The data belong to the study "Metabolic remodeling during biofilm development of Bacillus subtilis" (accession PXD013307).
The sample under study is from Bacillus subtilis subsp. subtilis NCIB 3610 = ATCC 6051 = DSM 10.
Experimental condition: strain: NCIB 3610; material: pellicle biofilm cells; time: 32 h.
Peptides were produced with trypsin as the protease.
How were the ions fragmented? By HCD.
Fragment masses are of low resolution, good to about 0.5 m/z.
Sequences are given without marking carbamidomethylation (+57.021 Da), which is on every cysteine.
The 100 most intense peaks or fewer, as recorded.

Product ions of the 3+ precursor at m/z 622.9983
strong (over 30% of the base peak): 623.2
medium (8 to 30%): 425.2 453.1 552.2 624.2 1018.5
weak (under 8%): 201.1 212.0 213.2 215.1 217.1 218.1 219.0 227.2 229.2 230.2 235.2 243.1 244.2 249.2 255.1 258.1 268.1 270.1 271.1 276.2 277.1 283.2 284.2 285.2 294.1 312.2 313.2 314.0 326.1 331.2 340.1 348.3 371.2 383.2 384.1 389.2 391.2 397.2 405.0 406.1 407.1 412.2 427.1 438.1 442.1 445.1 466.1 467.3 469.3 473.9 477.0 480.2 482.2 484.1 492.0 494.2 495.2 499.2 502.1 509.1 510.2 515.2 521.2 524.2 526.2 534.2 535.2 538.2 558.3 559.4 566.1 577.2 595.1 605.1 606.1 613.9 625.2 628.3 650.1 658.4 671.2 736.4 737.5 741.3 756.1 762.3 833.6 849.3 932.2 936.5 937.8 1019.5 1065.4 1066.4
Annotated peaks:
276.2  y2+ +EK
389.2  y3+ +L
526.2  y4+ +H
736.4  y6+ +LP
425.2  y7++ +L
936.5  y8+ +S
1018.5  b11+
258.1  y2-H2O+
371.2  y3-H2O+
212.0  b3-H2O+
Top candidate: AGTATDATIQ(deam)SLLPHLEK
Conf.: probable
Competing matches: none
Mods: deamidation on Q10
Chemical formula: C81H135N21O29
Calculated mass: 1865.9735 Da
Precursor error: -0.2 ppm
Share of listed intensity explained: 12%
Bond coverage: 6 of 17
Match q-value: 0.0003
Organism: Bacillus subtilis